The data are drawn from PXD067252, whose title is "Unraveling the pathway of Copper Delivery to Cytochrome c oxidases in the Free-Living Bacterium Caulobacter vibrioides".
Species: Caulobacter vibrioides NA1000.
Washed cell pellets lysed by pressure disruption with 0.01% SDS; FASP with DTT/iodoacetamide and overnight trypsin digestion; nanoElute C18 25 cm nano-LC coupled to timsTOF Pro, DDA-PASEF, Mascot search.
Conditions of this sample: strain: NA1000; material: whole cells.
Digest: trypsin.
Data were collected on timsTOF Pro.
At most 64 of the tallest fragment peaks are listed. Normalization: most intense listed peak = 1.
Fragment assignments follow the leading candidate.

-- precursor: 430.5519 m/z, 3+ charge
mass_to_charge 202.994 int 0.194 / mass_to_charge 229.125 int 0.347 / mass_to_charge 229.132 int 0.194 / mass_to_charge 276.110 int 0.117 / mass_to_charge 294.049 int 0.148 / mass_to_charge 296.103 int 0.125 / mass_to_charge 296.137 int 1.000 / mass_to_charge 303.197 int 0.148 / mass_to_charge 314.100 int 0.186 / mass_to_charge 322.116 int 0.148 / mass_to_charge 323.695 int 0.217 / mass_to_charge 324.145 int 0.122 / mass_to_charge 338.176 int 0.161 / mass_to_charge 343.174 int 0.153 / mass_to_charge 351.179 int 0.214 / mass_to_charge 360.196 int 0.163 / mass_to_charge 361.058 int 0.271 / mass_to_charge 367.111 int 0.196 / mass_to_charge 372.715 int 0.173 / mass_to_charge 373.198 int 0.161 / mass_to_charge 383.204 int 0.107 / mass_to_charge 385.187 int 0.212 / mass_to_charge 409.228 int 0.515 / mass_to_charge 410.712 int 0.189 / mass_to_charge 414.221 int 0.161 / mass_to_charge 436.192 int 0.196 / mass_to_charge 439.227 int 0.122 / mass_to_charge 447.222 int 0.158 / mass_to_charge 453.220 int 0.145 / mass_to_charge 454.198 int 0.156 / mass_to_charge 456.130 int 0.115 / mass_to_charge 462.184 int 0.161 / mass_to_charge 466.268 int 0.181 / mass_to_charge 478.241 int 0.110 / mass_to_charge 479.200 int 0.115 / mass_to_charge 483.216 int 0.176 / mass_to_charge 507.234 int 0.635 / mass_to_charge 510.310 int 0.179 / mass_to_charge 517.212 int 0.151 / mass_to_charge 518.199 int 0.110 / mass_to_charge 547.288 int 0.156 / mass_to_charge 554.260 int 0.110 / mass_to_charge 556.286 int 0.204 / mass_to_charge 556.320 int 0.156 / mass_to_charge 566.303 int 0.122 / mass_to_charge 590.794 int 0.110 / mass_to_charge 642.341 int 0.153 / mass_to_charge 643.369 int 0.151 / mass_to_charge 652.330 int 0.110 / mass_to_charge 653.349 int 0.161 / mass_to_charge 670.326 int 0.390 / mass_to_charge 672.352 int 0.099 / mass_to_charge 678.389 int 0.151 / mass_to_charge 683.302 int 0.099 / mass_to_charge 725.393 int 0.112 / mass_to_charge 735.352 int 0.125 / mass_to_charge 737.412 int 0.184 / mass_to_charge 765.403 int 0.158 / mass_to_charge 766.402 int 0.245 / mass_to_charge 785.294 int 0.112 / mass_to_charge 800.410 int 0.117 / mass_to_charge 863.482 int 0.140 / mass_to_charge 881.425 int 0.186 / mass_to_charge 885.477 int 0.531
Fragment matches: 296.137 [b3], 507.234 [y4], 670.326 [b6], 556.286 [b5], 229.132 [y2-NH3], 881.425 [y7], 360.196 [y3], 765.403 [b7-H2O], 556.320 [y5-CH4SO], 343.174 [y3-NH3], 652.330 [b6-H2O], 383.204 [b7-H2O²⁺]
Interpretation: ASHLFNLM[Oxidation]NAR
Match probability: 0.99
Mods: oxidation on M8
Chemical formula: C55H88N18O16S
Precursor error: -0.6 ppm
Backbone bonds with an ion: 6 of 10
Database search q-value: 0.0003
Precursor neutral mass: 1288.634 Da
Order taken from the database: A1-H3, N9-R11